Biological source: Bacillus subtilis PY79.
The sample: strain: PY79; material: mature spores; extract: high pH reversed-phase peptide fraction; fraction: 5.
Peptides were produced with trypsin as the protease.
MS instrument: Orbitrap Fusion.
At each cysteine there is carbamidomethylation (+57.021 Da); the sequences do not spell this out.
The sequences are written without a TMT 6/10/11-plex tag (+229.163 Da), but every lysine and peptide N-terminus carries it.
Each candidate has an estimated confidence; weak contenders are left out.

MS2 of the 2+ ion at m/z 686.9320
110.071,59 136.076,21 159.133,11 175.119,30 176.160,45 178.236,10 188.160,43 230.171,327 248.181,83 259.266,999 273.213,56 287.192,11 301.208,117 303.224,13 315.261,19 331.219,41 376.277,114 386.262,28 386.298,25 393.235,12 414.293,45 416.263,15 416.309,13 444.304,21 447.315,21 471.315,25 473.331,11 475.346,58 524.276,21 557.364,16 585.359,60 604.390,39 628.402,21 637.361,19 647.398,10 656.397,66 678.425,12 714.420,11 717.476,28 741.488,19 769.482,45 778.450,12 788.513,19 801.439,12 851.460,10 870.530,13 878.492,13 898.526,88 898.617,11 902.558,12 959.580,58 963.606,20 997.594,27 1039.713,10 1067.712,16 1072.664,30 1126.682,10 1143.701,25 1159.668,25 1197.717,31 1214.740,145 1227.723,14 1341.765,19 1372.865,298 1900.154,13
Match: AIGNALEVK
Estimated confidence: 99%
Modifications: only the fixed ones | Chemical formula: C56[13C]8H111N13[15N]2O17 | Calculated mass: 1371.8491 Da | Error: +0.2 ppm | Intensity explained: 45% | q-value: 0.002 | Species: Bacillus subtilis | Neutral mass: 1371.849 Da
Matched peaks:
230.171,tag ion
273.213,a1
301.208,b1
376.277,y1
386.298,a2
414.293,b2
471.315,b3
475.346,y2
557.364,a4
585.359,b4
604.390,y3
628.402,a5
656.397,b5
678.425,precursor-NH3++
717.476,y4
741.488,a6
769.482,b6
788.513,y5
870.530,a7
898.526,b7
902.558,y6
959.580,y7
997.594,b8
1072.664,y8
1372.865,precursor